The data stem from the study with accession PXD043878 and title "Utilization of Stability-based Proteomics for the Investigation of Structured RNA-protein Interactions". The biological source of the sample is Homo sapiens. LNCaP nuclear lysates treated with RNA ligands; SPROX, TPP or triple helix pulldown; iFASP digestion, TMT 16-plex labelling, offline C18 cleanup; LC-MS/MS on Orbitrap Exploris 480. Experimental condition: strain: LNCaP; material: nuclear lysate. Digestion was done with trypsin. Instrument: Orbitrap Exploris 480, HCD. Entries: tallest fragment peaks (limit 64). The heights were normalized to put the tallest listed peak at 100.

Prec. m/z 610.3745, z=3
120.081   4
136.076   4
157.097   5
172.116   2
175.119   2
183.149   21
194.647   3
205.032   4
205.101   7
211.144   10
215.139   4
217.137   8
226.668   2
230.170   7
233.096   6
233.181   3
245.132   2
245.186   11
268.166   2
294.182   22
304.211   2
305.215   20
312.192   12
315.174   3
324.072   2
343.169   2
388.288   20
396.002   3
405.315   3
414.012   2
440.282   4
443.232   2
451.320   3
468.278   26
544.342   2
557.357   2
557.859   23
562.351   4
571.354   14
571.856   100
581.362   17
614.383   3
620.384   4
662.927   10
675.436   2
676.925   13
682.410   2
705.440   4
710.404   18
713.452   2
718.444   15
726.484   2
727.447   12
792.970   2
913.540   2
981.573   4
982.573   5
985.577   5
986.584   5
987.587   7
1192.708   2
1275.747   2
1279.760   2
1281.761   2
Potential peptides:
#1 [+304.2071]-YLEK[+304.2071]PITMLL, almost certain, 99%
Molecular formula: C74[13C]14H147N13[15N]4O21S
Calculated mass: 1828.1029 Da
Precursor error: -0.7 ppm
Cleavages seen: 8 of 9
Precursor neutral mass: 1828.102 Da
Order not shown by the fragments: none
Fragment ions: 245.186: y2 | 468.278: b1 | 581.362: b2 | 710.404: b3 | 571.856: b4++ | 620.384: b5++ | 676.925: b6++ | 727.447: b7++ | 792.970: b8++ | 718.444: b7-H2O++ | 440.282: a1 | 682.410: a3 | 183.149: int PI-CO | 205.101: int TM-CO | 211.144: int PI | 215.139: int IT | 217.137: int ML-CO | 233.096: int TM | 245.132: int ML | 294.182: int PIT-H2O | 312.192: int PIT | 443.232: int PITM | 544.342: int EK[+304.2071]-H2O | 562.351: int EK[+304.2071] | 675.436: int LEK[+304.2071] | 136.076: immonium Y | 305.215: whole tag